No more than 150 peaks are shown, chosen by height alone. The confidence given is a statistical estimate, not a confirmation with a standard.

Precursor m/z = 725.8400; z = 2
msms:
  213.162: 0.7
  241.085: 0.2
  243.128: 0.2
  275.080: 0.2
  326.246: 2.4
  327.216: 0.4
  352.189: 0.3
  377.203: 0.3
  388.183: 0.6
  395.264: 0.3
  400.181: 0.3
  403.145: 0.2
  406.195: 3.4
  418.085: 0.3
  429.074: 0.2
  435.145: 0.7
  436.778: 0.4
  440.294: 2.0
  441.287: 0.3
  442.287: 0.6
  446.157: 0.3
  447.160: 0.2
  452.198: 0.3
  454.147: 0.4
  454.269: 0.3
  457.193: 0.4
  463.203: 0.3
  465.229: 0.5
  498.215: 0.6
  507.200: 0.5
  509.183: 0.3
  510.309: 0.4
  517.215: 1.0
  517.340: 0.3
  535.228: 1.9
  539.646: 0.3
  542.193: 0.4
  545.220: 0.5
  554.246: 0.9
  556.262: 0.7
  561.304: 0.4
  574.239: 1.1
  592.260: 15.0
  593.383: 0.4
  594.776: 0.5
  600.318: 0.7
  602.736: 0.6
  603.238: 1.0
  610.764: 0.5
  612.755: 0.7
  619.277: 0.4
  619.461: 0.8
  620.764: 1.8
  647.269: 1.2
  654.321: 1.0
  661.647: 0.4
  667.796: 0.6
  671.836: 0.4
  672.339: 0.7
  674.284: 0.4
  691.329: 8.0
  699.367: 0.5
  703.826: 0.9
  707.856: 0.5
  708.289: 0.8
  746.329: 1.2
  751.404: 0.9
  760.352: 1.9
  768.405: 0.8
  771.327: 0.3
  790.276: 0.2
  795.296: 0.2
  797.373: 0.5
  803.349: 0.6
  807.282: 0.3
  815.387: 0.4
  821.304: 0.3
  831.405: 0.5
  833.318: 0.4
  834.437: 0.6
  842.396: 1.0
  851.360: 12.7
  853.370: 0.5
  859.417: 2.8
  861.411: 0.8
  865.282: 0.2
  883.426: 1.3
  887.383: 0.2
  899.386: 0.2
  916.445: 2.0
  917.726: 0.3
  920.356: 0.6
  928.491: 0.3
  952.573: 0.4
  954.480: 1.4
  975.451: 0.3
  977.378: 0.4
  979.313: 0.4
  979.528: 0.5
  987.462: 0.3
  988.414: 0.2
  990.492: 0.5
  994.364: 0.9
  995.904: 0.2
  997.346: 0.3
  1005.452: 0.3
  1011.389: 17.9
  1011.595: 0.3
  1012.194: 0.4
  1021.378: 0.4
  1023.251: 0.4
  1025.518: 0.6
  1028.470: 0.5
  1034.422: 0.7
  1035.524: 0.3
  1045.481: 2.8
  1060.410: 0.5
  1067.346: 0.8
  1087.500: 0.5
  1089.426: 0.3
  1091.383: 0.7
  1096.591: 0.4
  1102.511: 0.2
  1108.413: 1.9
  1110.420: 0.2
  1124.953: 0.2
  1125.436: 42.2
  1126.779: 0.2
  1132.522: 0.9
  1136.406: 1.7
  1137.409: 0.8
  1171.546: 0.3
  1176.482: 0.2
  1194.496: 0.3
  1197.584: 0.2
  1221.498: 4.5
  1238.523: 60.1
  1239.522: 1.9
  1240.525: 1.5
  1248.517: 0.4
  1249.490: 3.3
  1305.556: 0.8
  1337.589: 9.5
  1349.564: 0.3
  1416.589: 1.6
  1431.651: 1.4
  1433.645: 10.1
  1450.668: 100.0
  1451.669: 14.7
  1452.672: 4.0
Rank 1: LVINC[+57.0215]C[+57.0215]VGESGDK (prob. 0.99)
Mods: carbamidomethylation on C5 and carbamidomethylation on C6
Elemental formula: C58H99N17O22S2
Theoretical neutral mass: 1449.6592 Da
Explained intensity: 81%
Bonds covered: 10 of 12
Measured neutral mass: 1449.665 Da
Annotation: 406.195 [y4], 592.260 [y6], 691.329 [y7], 851.360 [y8], 1011.389 [y9], 1125.436 [y10], 1238.523 [y11], 1337.589 [y12], 213.162 [b2], 326.246 [b3], 440.294 [b4], 600.318 [b5], 760.352 [b6], 859.417 [b7], 916.445 [b8], 1045.481 [b9], 1132.522 [b10], 388.183 [y4-H2O], 994.364 [y9-NH3], 1108.413 [y10-NH3], 1221.498 [y11-NH3], 610.764 [y11-H2O 2+], 842.396 [b7-NH3], 1028.470 [b9-NH3], 1450.668 [prec], 275.080 [internal NC[+57.0215]], 1239.522 [y11 M+1], 1240.525 [y11 M+2], 1451.669 [prec M+1], 1452.672 [prec M+2]

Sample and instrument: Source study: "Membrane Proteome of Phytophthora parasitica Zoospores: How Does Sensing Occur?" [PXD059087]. The sample was obtained from Phytophthora nicotianae. Recorded for this sample: material: zoospore flagella membrane fraction; time: zoospore stage; medium: V8 liquid medium, then 2% water agar for 7 days, zoospores released in water; extract: membrane-enriched (Mem-PER), SDS-PAGE gel band in-gel tryptic digest. Protease used: trypsin. For these measurements the instrument was timsTOF Pro.